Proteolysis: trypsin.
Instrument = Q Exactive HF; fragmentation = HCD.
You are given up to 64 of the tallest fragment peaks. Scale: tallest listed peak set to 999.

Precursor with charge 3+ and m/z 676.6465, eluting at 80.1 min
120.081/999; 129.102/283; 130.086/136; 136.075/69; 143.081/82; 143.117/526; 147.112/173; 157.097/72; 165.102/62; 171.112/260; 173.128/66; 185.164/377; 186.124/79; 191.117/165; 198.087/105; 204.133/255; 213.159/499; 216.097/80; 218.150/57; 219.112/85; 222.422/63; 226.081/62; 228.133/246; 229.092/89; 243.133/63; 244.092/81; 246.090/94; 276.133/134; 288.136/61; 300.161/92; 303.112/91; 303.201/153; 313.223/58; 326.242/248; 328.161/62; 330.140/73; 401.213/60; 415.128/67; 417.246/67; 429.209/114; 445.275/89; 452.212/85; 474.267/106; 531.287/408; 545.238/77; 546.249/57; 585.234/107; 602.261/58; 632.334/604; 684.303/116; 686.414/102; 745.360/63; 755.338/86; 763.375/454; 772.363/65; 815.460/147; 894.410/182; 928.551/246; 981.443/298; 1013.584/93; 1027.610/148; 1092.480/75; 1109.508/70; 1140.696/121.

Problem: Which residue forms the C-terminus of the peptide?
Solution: K, that is, lysine.

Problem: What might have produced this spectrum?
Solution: GLENMGVAFQSMMTGGNVGK
Probability: 99%
Competing matches: none close

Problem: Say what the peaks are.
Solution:
m/z 147.112: y1
m/z 204.133: y2
m/z 303.201: y3
m/z 417.246: y4
m/z 474.267: y5
m/z 531.287: y6
m/z 632.334: y7
m/z 763.375: y8
m/z 894.410: y9
m/z 981.443: y10
m/z 1109.508: y11
m/z 171.112: b2
m/z 545.238: b5
m/z 602.261: b6
m/z 772.363: b8
m/z 129.102: y1-H2O
m/z 130.086: y1-NH3
m/z 186.124: y2-H2O
m/z 745.360: y8-H2O
m/z 1092.480: y11-NH3
m/z 546.249: y11-H2O^2
m/z 585.234: b6-NH3
m/z 684.303: b7-NH3
m/z 755.338: b8-NH3
m/z 143.117: a2
m/z 157.097: GV internal
m/z 191.117: AF-CO internal
m/z 198.087: QS-H2O internal
m/z 216.097: QS internal
m/z 219.112: AF internal
m/z 226.081: EN-H2O internal
m/z 228.133: GVA internal
m/z 229.092: GGN internal
m/z 243.133: LE internal
m/z 244.092: EN internal
m/z 246.090: NM internal
m/z 276.133: FQ internal
m/z 288.136: MGV internal
m/z 303.112: NMG internal
m/z 328.161: GGNV internal
m/z 330.140: TGGN internal
m/z 120.081: F immonium

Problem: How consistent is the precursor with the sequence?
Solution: The mass error is -4.8 ppm, as the calculated m/z is 676.6498.

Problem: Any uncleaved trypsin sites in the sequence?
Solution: Missed sites: 0.